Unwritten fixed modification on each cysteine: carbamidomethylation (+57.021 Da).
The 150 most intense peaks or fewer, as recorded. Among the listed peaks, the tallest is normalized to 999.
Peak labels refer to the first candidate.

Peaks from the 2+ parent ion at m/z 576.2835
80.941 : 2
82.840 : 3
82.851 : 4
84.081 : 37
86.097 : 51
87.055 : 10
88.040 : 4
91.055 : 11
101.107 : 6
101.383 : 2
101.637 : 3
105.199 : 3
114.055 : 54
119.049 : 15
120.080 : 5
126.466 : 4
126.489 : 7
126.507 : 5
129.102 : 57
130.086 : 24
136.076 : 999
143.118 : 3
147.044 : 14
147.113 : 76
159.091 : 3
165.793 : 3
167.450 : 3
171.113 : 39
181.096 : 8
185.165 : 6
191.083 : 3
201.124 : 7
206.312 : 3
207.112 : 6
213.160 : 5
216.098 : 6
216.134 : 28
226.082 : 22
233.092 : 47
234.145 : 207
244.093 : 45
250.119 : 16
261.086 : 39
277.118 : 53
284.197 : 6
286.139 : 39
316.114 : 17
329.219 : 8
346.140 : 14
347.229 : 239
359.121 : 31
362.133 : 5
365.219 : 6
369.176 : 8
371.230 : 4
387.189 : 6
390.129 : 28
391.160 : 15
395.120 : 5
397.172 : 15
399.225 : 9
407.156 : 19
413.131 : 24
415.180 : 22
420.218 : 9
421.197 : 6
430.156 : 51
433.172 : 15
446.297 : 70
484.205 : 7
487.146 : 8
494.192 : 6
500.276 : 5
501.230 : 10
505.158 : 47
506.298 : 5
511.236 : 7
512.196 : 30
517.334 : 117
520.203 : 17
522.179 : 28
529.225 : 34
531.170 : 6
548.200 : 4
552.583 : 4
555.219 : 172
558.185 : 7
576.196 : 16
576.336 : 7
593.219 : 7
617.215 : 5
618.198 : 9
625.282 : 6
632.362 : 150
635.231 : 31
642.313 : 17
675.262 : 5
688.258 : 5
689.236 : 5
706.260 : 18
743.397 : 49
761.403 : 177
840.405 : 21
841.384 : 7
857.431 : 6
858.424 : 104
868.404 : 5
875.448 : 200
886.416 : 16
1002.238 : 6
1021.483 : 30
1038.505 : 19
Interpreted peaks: immonium K-17 (84.081), immonium L/I (86.097), immonium N (87.055), immonium D (88.040), immonium K (101.107), b1 (114.055), y1-18 (129.102), y1-17 (130.086), immonium Y (136.076), int(AV-28) (143.118), y1 (147.113), int(AV) (171.113), int(VL-28) (185.165), int(LS) (201.124), int(VL) (213.160), int(NE-28) (216.098), y2-18 (216.134), int(NE-18) (226.082), y2 (234.145), int(NE) (244.093), b2 (277.118), int(AVL) (284.197), int(DAV) (286.139), int(EDA) (316.114), y3-18 (329.219), y3 (347.229), int(NED) (359.121), int(AVLS) (371.230), b3 (391.160), int(DAVL) (399.225), int(YNE) (407.156), int(EDAV) (415.180), int(NEDA) (430.156), y4 (446.297), y5 (517.334), b4 (520.203), int(YNED) (522.179), b5-18 (617.215), b5-17 (618.198), y6 (632.362), b5 (635.231), b6-18 (688.258), b6-17 (689.236), y7-18 (743.397), y7 (761.403), y8-18 (857.431), y8-17 (858.424), y8 (875.448), y9-17 (1021.483), y9 (1038.505)
Best match: [Acetyl]-AYNEDAVLSK
Assignment confidence: very high
Elemental formula: C50H78N12O19
Calculated monoisotopic mass: 1150.5506 Da
Share of listed intensity explained: 80%
Cleavages seen: 9 of 9
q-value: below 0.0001
Source protein: CID domain-containing protein (SMACR_04470, A0A8S8ZYL9)
Residues: 2-11
Organism: Sordaria macrospora
Stretches of unproven order: none

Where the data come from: Species of origin: Sordaria macrospora. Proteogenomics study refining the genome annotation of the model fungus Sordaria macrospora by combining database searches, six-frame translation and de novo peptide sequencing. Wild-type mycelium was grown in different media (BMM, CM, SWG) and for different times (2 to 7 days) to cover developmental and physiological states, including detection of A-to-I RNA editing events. Sample details: strain: R19027 (wild type); genotype: wild type; genome: PRJNA391581; material: mycelium; time: 7 days; medium: BMM liquid medium; method: trypsin digestion, pH 8. The proteins had been digested by trypsin.